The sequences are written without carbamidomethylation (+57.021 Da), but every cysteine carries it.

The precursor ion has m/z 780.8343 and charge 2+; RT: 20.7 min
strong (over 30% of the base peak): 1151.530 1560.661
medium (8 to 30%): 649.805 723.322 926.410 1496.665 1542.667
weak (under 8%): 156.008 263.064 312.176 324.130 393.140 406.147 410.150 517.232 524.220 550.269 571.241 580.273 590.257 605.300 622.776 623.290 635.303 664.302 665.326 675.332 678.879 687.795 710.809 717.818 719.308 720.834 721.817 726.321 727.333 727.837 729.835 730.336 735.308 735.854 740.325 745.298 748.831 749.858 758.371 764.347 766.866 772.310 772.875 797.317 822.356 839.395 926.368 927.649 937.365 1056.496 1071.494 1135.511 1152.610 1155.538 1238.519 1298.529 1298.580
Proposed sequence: DM(+15.99)FPQSGFGHEHR (high, 99%)
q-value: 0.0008
Measured neutral mass: 1559.654 Da
Annotation: [(312.176, "y2"), (324.130, "int GHE"), (635.303, "y5"), (649.805, "y11++"), (723.322, "y12++"), (748.831, "precursor-CH4SO++"), (764.347, "y6-H2O"), (772.310, "precursor-NH3++"), (822.356, "y7-NH3"), (839.395, "y7"), (926.368, "b8"), (926.410, "y8"), (1151.530, "y10"), (1298.580, "y11"), (1560.661, "precursor")]

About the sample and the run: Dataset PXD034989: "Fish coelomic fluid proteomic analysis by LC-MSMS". Protease for the digest: trypsin. Spectra from timsTOF Pro.